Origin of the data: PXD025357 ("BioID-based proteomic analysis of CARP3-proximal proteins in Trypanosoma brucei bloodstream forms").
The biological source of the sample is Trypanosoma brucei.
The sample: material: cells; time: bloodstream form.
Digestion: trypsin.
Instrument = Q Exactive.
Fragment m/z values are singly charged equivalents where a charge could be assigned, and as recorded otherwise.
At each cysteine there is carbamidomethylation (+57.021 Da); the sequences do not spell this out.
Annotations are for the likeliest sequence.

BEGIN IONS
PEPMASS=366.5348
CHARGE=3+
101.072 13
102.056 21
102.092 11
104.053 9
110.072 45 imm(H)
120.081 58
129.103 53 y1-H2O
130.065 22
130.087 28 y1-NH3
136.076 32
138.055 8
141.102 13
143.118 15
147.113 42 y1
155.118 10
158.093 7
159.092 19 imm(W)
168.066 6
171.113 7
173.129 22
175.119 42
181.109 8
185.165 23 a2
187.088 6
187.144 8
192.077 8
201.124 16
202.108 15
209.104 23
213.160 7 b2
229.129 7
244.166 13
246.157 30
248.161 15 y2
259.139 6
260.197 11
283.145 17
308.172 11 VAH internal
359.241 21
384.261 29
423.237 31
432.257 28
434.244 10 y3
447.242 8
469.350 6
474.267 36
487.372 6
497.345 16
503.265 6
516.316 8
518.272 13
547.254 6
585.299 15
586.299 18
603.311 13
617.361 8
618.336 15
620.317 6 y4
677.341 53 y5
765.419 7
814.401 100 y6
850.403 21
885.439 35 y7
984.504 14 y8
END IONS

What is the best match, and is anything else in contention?
IVAHGWWTK
ID confidence: 99%

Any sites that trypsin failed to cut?
Count: 0.

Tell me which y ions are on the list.
y1, y2, y3, y4, y5, y6, y7 and y8.